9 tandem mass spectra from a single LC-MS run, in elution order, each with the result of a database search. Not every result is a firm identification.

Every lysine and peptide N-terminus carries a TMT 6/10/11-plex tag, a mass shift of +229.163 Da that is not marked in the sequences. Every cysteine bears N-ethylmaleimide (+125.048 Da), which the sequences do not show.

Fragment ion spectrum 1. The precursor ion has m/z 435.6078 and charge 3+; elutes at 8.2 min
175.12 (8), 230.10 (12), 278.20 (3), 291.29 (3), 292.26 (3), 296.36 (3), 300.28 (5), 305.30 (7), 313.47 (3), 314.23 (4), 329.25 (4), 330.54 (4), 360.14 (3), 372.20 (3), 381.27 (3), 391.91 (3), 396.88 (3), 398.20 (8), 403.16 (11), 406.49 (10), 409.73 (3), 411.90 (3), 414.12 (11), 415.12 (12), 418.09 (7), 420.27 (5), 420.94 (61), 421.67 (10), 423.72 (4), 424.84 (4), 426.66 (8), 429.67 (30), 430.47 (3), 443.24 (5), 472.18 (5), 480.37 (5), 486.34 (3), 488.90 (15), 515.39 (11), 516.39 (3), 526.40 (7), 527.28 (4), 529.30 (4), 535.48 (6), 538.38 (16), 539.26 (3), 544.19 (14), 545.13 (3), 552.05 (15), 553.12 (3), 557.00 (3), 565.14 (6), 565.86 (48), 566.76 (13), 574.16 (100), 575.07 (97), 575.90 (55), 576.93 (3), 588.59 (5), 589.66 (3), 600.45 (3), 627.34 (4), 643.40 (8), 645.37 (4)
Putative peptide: VNTTQKR
Confidence in the match: possible
Neutral mass: 1303.802 Da
Ions assigned:
175.12 8 y1
230.10 12 ?
278.20 3 ?
291.29 3 ?
292.26 3 ?
296.36 3 ?
300.28 5 ?
305.30 7 ?
313.47 3 ?
314.23 4 ?
329.25 4 b1
330.54 4 ?
360.14 3 ?
372.20 3 ?
381.27 3 ?
391.91 3 ?
396.88 3 ?
398.20 8 ?
403.16 11 ?
406.49 10 ?
409.73 3 ?
411.90 3 ?
414.12 11 ?
415.12 12 ?
418.09 7 ?
420.27 5 ?
420.94 61 ?
421.67 10 ?
423.72 4 ?
424.84 4 ?
426.66 8 ?
429.67 30 prec-H2O+++
430.47 3 ?
443.24 5 b2
472.18 5 ?
480.37 5 ?
486.34 3 ?
488.90 15 y6++
515.39 11 y2-NH3
516.39 3 ?
526.40 7 ?
527.28 4 ?
529.30 4 ?
535.48 6 ?
538.38 16 ?
539.26 3 ?
544.19 14 b3
545.13 3 b3 isotope
552.05 15 ?
553.12 3 ?
557.00 3 ?
565.14 6 ?
565.86 48 b6++
566.76 13 ?
574.16 100 ?
575.07 97 ?
575.90 55 ?
576.93 3 ?
588.59 5 ?
589.66 3 ?
600.45 3 ?
627.34 4 ?
643.40 8 y3-NH3
645.37 4 b4

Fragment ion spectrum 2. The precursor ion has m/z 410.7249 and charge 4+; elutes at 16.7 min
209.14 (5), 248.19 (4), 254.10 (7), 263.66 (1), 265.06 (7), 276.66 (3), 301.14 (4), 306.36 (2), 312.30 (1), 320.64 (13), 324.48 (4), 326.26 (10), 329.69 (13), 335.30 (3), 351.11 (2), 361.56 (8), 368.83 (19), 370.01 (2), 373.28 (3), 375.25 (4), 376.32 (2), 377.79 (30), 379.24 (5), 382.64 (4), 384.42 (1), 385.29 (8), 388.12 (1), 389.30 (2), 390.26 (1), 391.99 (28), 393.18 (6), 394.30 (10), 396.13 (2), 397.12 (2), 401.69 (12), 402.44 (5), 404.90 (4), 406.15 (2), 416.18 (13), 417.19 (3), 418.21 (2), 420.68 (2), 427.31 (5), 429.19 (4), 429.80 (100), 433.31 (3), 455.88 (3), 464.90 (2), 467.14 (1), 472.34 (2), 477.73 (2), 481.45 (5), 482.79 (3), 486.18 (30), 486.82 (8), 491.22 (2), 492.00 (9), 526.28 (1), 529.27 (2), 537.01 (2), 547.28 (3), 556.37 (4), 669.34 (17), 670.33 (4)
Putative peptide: unassigned
Neutral mass: 1638.870 Da

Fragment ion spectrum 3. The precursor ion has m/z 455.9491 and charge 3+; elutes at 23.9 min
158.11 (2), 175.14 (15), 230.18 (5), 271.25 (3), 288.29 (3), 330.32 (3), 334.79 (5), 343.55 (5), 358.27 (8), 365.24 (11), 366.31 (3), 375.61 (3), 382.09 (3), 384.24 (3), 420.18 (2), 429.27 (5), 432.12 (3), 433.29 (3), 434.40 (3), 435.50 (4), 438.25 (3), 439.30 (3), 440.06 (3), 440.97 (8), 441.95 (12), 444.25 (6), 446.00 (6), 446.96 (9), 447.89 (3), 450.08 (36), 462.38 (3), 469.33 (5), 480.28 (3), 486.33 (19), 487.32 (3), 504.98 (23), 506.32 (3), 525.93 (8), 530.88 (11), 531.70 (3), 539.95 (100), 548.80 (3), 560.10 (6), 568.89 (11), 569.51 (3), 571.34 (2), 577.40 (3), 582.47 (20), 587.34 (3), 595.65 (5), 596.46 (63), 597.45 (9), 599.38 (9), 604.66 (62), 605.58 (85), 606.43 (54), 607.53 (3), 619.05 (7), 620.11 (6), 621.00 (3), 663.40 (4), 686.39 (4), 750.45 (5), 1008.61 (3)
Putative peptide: no confident match
Neutral mass: 1364.825 Da

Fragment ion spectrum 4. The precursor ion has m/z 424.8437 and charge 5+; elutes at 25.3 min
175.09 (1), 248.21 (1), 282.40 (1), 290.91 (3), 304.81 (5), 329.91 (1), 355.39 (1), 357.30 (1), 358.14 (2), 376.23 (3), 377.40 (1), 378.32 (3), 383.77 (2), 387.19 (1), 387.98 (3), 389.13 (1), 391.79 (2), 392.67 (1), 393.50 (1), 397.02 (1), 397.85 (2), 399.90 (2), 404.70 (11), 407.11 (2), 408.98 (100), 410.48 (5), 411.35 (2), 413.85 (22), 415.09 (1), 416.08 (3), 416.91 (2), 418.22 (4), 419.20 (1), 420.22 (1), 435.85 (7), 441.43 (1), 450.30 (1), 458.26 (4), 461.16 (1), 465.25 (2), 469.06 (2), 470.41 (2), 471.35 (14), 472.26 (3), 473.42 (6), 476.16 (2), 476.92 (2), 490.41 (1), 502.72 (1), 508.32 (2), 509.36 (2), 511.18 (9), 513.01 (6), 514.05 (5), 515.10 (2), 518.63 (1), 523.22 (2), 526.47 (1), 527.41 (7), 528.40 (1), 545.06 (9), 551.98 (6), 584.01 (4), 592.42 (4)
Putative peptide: unidentified
Neutral mass: 2119.182 Da

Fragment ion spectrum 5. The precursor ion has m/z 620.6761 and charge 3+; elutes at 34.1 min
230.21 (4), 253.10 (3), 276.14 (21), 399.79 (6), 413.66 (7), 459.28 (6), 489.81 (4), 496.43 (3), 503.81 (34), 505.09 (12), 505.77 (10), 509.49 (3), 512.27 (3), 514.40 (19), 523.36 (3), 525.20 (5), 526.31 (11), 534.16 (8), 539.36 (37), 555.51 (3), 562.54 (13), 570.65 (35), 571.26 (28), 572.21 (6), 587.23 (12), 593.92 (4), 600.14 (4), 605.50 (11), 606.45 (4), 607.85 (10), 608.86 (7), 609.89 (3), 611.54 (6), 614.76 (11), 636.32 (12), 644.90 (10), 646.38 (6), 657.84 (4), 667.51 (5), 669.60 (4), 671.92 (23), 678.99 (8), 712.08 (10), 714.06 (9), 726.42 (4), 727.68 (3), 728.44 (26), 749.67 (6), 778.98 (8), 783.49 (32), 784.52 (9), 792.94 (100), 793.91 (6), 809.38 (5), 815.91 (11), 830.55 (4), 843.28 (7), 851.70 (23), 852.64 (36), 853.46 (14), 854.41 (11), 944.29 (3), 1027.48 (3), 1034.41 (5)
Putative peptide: unassigned
Neutral mass: 1859.006 Da

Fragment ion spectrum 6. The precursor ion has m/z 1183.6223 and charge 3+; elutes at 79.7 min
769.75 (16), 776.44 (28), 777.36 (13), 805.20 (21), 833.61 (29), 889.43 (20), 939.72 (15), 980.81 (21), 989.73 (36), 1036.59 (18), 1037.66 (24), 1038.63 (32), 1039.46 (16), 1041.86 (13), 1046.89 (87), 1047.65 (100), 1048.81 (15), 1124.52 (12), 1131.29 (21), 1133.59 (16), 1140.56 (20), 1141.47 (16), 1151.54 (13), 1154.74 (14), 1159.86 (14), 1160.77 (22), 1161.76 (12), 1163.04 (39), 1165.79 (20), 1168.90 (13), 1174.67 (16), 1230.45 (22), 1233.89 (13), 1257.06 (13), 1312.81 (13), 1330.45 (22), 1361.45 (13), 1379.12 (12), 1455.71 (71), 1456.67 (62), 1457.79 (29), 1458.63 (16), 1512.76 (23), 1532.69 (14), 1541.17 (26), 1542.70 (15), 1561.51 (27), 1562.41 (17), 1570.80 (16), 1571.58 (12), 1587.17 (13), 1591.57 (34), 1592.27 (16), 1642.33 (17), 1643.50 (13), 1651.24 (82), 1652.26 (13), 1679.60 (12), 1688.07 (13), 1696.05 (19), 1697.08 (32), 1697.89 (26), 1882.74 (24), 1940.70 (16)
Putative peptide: none found
Neutral mass: 3547.845 Da

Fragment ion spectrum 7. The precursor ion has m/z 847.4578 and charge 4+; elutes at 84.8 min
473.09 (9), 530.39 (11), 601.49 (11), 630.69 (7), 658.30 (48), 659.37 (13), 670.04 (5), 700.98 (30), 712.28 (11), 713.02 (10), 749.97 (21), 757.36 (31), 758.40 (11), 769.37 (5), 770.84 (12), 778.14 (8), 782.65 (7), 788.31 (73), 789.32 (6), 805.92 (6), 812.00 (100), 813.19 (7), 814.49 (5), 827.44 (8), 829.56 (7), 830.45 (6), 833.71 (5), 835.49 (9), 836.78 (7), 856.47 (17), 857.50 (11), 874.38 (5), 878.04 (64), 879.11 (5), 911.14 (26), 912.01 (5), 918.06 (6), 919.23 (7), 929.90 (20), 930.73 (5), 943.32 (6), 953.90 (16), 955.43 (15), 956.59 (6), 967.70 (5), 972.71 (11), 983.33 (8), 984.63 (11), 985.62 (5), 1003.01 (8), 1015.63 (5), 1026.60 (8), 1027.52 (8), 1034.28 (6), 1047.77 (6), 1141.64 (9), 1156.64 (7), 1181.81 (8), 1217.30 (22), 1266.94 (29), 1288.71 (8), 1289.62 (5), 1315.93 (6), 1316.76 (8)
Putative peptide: unidentified
Neutral mass: 3385.802 Da

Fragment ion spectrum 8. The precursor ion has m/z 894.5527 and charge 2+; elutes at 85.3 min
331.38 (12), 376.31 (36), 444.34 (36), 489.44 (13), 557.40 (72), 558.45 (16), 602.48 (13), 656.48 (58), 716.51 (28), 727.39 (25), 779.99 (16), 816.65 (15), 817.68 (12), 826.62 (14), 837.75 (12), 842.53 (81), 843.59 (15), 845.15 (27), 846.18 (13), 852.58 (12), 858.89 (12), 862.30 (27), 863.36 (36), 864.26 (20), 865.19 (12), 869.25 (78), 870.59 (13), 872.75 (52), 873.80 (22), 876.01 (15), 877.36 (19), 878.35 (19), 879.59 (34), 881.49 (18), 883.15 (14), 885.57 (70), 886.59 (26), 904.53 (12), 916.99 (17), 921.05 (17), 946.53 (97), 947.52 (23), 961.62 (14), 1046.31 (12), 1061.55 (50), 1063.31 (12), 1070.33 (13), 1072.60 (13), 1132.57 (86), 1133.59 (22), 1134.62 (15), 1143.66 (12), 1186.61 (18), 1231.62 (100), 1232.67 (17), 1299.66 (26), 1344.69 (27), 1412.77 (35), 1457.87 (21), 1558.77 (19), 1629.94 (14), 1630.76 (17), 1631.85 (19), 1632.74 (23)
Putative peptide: IVIGDASETALLK
Confidence in the match: possible
Alternative assignments: TWQANLRLISK, unlikely
Another sequence also explains some of the peaks.
Neutral mass: 1787.091 Da
Ions assigned, taking the likeliest candidate:
331.38 12 ?
376.31 36 y1
444.34 36 ?
489.44 13 y2
557.40 72 ?
558.45 16 ?
602.48 13 y3
656.48 58 ?
716.51 28 ?
727.39 25 b5
779.99 16 ?
816.65 15 ?
817.68 12 ?
826.62 14 ?
837.75 12 ?
842.53 81 ?
843.59 15 ?
845.15 27 ?
846.18 13 ?
852.58 12 ?
858.89 12 ?
862.30 27 ?
863.36 36 ?
864.26 20 ?
865.19 12 ?
869.25 78 ?
870.59 13 ?
872.75 52 ?
873.80 22 ?
876.01 15 ?
877.36 19 ?
878.35 19 ?
879.59 34 ?
881.49 18 ?
883.15 14 ?
885.57 70 ?
886.59 26 ?
904.53 12 ?
916.99 17 ?
921.05 17 ?
946.53 97 ?
947.52 23 ?
961.62 14 ?
1046.31 12 ?
1061.55 50 y8
1063.31 12 ?
1070.33 13 ?
1072.60 13 ?
1132.57 86 ?
1133.59 22 ?
1134.62 15 ?
1143.66 12 ?
1186.61 18 b10
1231.62 100 ?
1232.67 17 ?
1299.66 26 b11
1344.69 27 ?
1412.77 35 b12
1457.87 21 ?
1558.77 19 ?
1629.94 14 ?
1630.76 17 ?
1631.85 19 ?
1632.74 23 ?

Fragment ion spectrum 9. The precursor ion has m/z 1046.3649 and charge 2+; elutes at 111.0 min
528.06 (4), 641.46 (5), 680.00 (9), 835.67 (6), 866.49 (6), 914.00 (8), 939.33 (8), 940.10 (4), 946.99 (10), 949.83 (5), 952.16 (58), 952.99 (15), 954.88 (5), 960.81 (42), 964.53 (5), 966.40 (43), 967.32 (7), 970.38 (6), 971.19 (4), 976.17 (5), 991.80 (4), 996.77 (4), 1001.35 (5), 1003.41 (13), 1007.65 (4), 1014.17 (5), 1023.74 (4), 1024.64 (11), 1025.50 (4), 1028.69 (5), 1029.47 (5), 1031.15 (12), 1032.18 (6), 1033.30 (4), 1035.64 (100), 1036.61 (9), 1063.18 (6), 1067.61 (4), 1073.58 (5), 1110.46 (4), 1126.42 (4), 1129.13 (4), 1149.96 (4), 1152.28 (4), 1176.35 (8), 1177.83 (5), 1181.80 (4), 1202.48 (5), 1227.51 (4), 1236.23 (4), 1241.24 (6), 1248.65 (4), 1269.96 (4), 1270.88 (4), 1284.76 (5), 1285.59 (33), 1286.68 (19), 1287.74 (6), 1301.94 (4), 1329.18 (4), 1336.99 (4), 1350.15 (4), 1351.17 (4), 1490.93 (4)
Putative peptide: unassigned
Neutral mass: 2090.715 Da

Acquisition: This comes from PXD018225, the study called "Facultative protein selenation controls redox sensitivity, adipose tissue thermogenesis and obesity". The sample originates from Mus musculus. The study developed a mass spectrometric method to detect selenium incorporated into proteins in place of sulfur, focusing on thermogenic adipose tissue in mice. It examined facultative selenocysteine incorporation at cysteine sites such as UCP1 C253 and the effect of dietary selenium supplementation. Cleaved with trypsin. Instrument: LTQ Orbitrap Velos (fragmentation by CID). MS2 resolution: low (0.5 m/z tolerance).